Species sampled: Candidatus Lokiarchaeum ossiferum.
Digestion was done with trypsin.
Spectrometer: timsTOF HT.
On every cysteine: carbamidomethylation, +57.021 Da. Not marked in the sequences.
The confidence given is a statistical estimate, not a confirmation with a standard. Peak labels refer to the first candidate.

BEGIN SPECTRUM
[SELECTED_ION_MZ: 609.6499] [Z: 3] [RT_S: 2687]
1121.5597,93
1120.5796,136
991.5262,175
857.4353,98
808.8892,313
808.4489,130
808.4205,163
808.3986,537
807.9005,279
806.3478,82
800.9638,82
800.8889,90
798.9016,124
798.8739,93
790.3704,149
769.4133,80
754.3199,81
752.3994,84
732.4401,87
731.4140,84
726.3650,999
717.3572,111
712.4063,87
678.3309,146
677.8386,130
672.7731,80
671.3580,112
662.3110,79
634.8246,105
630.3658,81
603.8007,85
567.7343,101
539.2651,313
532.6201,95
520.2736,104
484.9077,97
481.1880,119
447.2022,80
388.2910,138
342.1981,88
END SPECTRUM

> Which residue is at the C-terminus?
Lysine, i.e. K.

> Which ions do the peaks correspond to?
y3 388.2910, y8 991.5262, y9 1120.5796, y11 2+ 677.8386, y12 2+ 726.3650, y13 2+ 807.9005, y14 2+ 857.4353, y12-H2O 2+ 717.3572, y13-H2O 2+ 798.9016, y13 2+ 13C 808.3986

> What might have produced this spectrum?
IVYPSFEEMQTNLKK 99%

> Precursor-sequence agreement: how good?
The m/z should be 609.6501 in theory, so the error is -0.3 ppm.

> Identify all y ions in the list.
y3, y8, y9, y11, y12, y13 and y14.

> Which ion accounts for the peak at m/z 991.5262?
At m/z 991.5262 the ion is y8, which denotes the last 8 residues (EMQTNLKK), charge 1+.

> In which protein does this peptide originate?
Indolepyruvate oxidoreductase subunit IorB (NEF87_005011, A0ABY6HZF7), residues 113 to 127.